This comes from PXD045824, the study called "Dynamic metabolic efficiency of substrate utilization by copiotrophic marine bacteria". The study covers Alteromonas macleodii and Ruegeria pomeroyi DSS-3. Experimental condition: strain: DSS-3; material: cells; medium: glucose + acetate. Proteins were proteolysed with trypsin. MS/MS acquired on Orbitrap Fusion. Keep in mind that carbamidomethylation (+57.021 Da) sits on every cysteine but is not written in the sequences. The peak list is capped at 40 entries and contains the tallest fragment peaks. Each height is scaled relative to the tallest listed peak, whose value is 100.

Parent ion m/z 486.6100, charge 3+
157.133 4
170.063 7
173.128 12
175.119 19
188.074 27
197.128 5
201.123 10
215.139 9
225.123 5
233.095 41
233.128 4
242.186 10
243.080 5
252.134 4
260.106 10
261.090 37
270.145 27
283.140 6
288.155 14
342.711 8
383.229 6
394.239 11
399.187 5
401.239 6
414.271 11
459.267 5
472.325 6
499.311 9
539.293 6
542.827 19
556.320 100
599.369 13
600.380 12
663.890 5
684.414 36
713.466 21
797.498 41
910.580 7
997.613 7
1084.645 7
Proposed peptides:
  MELSSILKPNAVR, almost certain
Modified residues: none | Formula: C63H112N18O19S | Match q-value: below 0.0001 | Observed mass: 1456.808 Da | Order not fixed by the main ion series: N10-V12
Peak assignments:
175.119,y1
459.267,y4
556.320,y5
684.414,y6
342.711,y6²⁺
797.498,y7
910.580,y8
997.613,y9
499.311,y9²⁺
1084.645,y10
542.827,y10²⁺
599.369,y11²⁺
663.890,y12²⁺
261.090,b2
539.293,y5-NH3
243.080,b2-H2O
233.095,a2
173.128,int(LS-CO)
201.123,int(LS)
242.186,int(LK)
270.145,int(LSS-H2O)
283.140,int(PNA)
288.155,int(LSS)
401.239,int(LSSI)